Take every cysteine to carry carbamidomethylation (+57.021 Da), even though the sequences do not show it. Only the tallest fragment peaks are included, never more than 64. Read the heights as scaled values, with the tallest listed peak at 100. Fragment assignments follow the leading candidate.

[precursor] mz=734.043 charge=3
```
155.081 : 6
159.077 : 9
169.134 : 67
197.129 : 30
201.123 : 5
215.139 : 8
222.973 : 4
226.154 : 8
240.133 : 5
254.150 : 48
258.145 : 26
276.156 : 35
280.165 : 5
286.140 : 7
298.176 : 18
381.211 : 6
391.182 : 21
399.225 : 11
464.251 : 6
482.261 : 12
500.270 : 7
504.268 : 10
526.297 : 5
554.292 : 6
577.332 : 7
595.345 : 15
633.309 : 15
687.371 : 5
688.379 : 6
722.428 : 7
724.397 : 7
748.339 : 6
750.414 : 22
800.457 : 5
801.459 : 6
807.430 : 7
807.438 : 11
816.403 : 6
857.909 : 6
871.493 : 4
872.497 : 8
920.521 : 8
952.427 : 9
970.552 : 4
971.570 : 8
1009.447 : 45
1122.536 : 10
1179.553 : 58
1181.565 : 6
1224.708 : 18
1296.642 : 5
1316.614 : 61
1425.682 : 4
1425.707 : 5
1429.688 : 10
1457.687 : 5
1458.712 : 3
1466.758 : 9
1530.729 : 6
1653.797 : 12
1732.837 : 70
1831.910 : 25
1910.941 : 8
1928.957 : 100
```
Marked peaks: 276.156 -> y2 +EK, 391.182 -> y3 +D, 504.268 -> y4 +L, 633.309 -> y5 +E, 748.339 -> y6 +D, 952.427 -> y8 +GF, 1009.447 -> y9 +G, 1122.536 -> y10 +L, 1179.553 -> y11 +G, 1316.614 -> y12 +H, 1429.688 -> y13 +L, 1530.729 -> y14 +T, 816.403 -> y15 2+ +T, 1732.837 -> y16 +T, 1831.910 -> y17 +V, 1928.957 -> y18 +P, 159.077 -> b2 +AS, 258.145 -> y2-H2O, 857.909 -> y16-H2O 2+, 1910.941 -> y18-H2O, 254.150 -> b3-H2O, 169.134 -> int(PV-CO), 197.129 -> int(PV), 201.123 -> int(SI), 215.139 -> int(TL), 280.165 -> int(SIP-H2O), 298.176 -> int(SIP), 399.225 -> int(PVTT), 500.270 -> int(PVTTT)
Call: ASIPVTTTLHGLGGFDELDEK
Match probability: 99%
Mods: none
Share of listed intensity explained: 74%
Bond coverage: 17 of 20
Protein: Acetolactate synthase (BJF96_g8434, A0A2J8BU57)
Protein's organism: Verticillium dahliae
Observed mass: 2199.107 Da
Order taken from the database: A1-S2, G14-F15, E20-K21

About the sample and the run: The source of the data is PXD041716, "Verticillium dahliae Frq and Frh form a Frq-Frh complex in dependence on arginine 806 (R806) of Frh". Species sampled: Verticillium dahliae JR2. Conditions of this sample: strain: JR2; material: mycelium; medium: simulated xylem medium; time: 2 days; extract: GFP pull-down eluate. The digestion used trypsin. Instrument: Q Exactive HF. These are deconvoluted peaks, so an ion of higher charge, the precursor included, can appear at its 1+ m/z.